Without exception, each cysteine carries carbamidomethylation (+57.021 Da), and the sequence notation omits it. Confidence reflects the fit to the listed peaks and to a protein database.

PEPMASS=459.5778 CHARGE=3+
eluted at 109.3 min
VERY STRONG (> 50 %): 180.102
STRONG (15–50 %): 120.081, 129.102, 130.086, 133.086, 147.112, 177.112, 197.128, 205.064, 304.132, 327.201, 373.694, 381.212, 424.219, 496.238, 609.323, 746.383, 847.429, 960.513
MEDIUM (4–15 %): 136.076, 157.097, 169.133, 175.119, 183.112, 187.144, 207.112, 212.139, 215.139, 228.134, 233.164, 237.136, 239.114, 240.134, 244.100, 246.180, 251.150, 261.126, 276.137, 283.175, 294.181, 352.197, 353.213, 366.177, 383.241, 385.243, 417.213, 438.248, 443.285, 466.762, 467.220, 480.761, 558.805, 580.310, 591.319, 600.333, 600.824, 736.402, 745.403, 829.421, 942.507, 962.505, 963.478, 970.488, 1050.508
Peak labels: 120.081 [immonium F] | 129.102 [y1-H2O] | 130.086 [y1-NH3] | 147.112 [y1] | 157.097 [int(GV)] | 187.144 [int(LT-CO)] | 197.128 [b2-CH4SO] | 205.064 [int(M[+15.9949]G)] | 215.139 [int(LT)] | 239.114 [int(TH)] | 251.150 [int(HL)] | 261.126 [b2] | 294.181 [y2] | 304.132 [int(M[+15.9949]GV)] | 352.197 [int(LTH)] | 366.177 [int(HLD)] | 373.694 [y6 2+] | 381.212 [y3] | 417.213 [b4] | 424.219 [y7 2+] | 438.248 [precursor-CH4SO 3+] | 480.761 [y8 2+] | 496.238 [y4] | 558.805 [y10 2+] | 591.319 [y5-H2O] | 609.323 [y5] | 746.383 [y6] | 829.421 [y7-H2O] | 847.429 [y7] | 942.507 [y8-H2O] | 960.513 [y8]
Ranked matches:
- IM[+15.9949]GVLTHLDSFK [near certain]
Monoisotopic mass: 1375.7170 Da
Mass error: -3.9 ppm
Explained intensity: 60%
Bond coverage: 9 of 11
Observed mass: 1375.712 Da
Order taken from the database: I1-M2, G3-V4

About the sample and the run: Taxon: Homo sapiens. Protease used: trypsin. Precursor fragmentation: HCD.